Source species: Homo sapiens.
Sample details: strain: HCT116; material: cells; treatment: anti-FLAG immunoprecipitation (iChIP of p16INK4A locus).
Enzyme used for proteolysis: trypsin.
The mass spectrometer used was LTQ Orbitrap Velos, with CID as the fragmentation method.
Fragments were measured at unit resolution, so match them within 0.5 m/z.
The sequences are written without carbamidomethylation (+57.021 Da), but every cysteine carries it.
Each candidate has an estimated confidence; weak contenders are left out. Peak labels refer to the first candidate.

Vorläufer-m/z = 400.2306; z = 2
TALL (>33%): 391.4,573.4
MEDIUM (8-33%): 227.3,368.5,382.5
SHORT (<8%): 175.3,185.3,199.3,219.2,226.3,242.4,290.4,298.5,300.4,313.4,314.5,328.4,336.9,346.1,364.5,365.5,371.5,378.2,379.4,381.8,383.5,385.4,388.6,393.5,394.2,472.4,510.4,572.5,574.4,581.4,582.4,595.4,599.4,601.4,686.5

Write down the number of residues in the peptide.
7 residues long.

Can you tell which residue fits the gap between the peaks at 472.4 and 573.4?
Difference 101.0, in line with threonine (T) (residue mass 101.0).

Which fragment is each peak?
y4 472.4, y5 +T 573.4, b2 +IL 227.3, a2 199.3, precursor-H2O++ 391.4, y5 isotope 574.4

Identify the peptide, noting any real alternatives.
ILTTEGR(+10) (0.99)

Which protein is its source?
ATP-dependent RNA helicase A (DHX9, Q08211), residues 1012 to 1018.